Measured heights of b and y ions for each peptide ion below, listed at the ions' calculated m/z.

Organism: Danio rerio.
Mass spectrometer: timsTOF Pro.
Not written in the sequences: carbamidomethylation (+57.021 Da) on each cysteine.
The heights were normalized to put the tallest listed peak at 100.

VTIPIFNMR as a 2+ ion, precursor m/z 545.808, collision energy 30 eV
306.159 35 y2
420.202 30 y3
567.271 60 y4
680.355 40 y5
777.408 100 y6
890.492 32 y7
916.496 12 b8

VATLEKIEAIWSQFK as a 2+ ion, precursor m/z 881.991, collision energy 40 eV
272.160 44 b3
294.181 23 y2
385.245 50 b4
422.240 31 y3
509.272 57 y4
514.287 33 b5
642.382 43 b6
695.351 89 y5
755.466 17 b7
808.435 85 y6
879.472 76 y7
884.509 100 b8
955.546 23 b9
1008.515 50 y8
1068.630 45 b10
1121.599 50 y9
1249.694 19 y10
1254.709 17 b11
1341.741 8 b12
1378.737 10 y11

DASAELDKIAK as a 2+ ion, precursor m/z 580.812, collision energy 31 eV
218.150 5 y2
274.103 25 b3
331.234 16 y3
345.140 11 b4
459.329 28 y4
474.183 34 b5
574.356 67 y5
587.267 22 b6
687.440 39 y6
702.294 16 b7
816.483 100 y7
830.389 9 b8
887.520 50 y8
943.473 12 b9
974.552 54 y9
1014.510 10 b10
1045.589 5 y10

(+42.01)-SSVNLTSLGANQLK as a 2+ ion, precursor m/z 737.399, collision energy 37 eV
260.197 62 y2
316.150 100 b3
388.255 93 y3
430.193 94 b4
502.298 84 y4
543.277 49 b5
573.336 16 y5
630.357 15 y6
644.325 29 b6
743.441 19 y7
830.473 32 y8
931.521 53 y9
1044.605 69 y10
1158.648 16 y11

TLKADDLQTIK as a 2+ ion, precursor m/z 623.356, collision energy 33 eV
260.197 35 y2
343.234 17 b3
361.245 65 y3
414.271 58 b4
489.303 41 y4
529.298 32 b5
602.387 83 y5
644.325 23 b6
717.414 61 y6
757.409 41 b7
832.441 100 y7
885.468 39 b8
903.478 70 y8
986.515 27 b9
1031.573 49 y9

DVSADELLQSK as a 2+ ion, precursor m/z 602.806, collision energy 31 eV
215.103 56 b2
302.135 8 b3
362.203 44 y3
373.172 38 b4
475.287 64 y4
488.199 55 b5
588.372 50 y5
617.241 35 b6
717.414 86 y6
730.325 37 b7
832.441 100 y7
843.409 17 b8
903.478 33 y8
990.510 93 y9

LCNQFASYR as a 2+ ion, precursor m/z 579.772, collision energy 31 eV
274.122 54 b2
338.182 21 y2
388.165 6 b3
425.214 76 y3
496.251 96 y4
516.224 35 b4
643.320 100 y5
663.292 21 b5
771.378 36 y6
885.421 64 y7
1045.452 23 y8

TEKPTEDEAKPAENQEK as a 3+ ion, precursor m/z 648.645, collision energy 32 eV
231.098 45 b2
401.185 58 b7^2
408.198 49 y7^2
456.245 45 b4
465.706 21 b8^2
472.246 79 y8^2
501.225 23 b9^2
507.764 53 y9^2
565.272 55 b10^2
572.286 77 y10^2
629.799 100 y11^2
649.317 32 b12^2
694.320 33 y12^2
744.844 53 y13^2
793.371 31 y14^2
801.362 10 b7
815.389 93 y7
834.889 38 b15^2
857.418 41 y15^2
899.411 92 b16^2
1001.442 14 b9